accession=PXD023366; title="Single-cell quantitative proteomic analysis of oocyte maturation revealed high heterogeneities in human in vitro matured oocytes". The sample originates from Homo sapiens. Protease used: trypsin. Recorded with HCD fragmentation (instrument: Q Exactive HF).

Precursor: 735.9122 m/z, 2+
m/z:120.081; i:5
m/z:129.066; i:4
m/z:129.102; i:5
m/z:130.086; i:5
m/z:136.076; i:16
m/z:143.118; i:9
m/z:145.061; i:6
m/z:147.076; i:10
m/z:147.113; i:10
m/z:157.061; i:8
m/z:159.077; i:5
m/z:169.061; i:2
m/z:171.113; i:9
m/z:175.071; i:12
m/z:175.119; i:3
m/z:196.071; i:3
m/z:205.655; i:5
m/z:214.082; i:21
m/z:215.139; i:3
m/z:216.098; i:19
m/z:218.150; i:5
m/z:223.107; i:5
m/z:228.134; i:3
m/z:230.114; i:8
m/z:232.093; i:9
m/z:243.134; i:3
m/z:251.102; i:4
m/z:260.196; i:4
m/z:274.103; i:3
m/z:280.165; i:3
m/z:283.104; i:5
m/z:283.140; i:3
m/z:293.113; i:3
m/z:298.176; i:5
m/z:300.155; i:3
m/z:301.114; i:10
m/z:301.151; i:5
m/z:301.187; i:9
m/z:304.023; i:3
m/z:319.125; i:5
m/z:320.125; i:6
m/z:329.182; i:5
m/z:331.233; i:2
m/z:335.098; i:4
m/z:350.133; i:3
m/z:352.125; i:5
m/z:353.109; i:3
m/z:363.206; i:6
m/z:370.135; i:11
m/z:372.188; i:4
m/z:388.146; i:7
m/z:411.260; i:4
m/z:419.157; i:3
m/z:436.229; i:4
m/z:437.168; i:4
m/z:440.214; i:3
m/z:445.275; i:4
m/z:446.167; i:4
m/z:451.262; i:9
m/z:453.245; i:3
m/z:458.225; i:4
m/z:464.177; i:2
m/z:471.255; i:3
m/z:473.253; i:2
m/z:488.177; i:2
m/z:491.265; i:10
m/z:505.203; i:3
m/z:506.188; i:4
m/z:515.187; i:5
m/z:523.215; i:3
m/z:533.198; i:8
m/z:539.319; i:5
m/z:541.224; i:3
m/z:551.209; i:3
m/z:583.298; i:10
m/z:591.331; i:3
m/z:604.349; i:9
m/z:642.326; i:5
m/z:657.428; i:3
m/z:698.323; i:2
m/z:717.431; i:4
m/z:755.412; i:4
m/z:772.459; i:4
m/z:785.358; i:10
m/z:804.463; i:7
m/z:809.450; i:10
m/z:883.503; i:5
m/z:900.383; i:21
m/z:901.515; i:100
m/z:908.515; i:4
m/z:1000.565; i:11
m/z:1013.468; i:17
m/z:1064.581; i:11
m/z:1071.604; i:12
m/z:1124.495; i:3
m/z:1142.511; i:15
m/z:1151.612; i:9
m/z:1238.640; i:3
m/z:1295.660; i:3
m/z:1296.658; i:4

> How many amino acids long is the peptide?
It has 14 residues.

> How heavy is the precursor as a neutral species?
The m/z less the proton mass (1.00728), all multiplied by 2, is 1469.810 Da.

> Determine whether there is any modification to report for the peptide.
None to report.

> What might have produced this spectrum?
VATQAVEDVLNIAK
Estimated confidence: 99%

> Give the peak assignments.
m/z 1071.60: y(10)
m/z 1000.57: y(9)
m/z 147.11: y(1)
m/z 143.12: a(2)
m/z 171.11: b(2)
m/z 130.09: y(1)-NH3
m/z 218.15: y(2)
m/z 301.15: internal ATQ
m/z 129.10: y(1)-H2O
m/z 372.19: internal ATQA
m/z 772.46: y(7)
m/z 445.28: y(4)
m/z 283.14: internal ATQ-H2O
m/z 471.26: b(5)
m/z 591.33: y(11)-H2O 2+
m/z 657.43: y(6)
m/z 453.25: b(5)-H2O
m/z 300.16: internal AVE
m/z 331.23: y(3)